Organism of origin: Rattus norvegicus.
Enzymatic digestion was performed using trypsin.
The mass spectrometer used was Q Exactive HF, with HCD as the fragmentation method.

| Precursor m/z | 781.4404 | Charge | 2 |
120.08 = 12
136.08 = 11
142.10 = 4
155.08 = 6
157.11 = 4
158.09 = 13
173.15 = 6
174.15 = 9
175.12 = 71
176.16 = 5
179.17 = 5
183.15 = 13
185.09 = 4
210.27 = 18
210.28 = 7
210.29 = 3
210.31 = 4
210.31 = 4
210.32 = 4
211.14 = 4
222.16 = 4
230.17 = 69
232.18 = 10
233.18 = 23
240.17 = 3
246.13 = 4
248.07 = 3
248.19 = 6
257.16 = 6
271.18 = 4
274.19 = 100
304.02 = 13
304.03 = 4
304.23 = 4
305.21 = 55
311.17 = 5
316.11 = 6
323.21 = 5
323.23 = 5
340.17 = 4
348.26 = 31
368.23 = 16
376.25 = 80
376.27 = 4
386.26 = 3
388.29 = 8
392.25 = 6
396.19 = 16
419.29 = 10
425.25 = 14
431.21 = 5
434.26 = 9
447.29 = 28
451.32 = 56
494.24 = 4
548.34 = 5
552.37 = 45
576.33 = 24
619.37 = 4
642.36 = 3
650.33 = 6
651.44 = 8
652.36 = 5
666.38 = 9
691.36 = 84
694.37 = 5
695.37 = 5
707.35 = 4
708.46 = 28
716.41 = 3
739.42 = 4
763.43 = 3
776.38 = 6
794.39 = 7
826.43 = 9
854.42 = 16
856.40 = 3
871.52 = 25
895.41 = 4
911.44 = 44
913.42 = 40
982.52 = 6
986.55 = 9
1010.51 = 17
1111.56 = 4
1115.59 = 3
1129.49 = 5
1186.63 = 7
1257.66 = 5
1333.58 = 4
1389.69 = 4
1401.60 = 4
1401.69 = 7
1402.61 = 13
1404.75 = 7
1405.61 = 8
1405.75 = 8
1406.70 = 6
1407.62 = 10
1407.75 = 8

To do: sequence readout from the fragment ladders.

With a charge of 2+, the precursor at m/z 781.4404 amounts to 1560.866 Da as a neutral molecule.

Take water plus a proton (19.018) as the start and read the y series from the C-terminus:
y1 451.32: +432.30 = K(+304.21)
y2 552.37: +101.05 = T
y3 651.44: +99.07 = V
y4 708.46: +57.02 = G
y5 871.52: +163.06 = Y
y6 986.55: +115.03 = D
y7 1115.59: +129.04 = E
y8 1186.63: +71.04 = A
What is left from the last y ion to MH+: 375.24 = A with the terminal +304.21

b series, N-terminal end first, starting from the mass of a proton (1.007):
b1 376.25: +375.24 = A with the terminal +304.21
b2 447.29: +71.04 = A
b3 576.33: +129.04 = E
b4 691.36: +115.03 = D
b5 854.42: +163.06 = Y
b6 911.44: +57.02 = G
b7 1010.51: +99.07 = V
b8 1111.56: +101.05 = T
Last b -> MH+ - H2O (whole peptide): 432.30 = K(+304.21)

[TMTpro]-AAEDYGVTK[TMTpro], calculated mass 1560.864 Da, is the peptide that was matched.

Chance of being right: 0.99
Peaks accounted for:
y(1)	451.32
y(2)	552.37
y(3)	651.44
y(4)	708.46
y(5)	871.52
y(6)	986.55
y(7)	1115.59
y(8)	1186.63
b(1)	376.25
b(2)	447.29
b(3)	576.33
b(4)	691.36
b(5)	854.42
b(6)	911.44
b(7)	1010.51
b(8)	1111.56
a(1)	348.26
a(2)	419.29
a(3)	548.34
a(5)	826.43
a(7)	982.52
internal AED	316.11
immonium Y	136.08
tag ion	305.21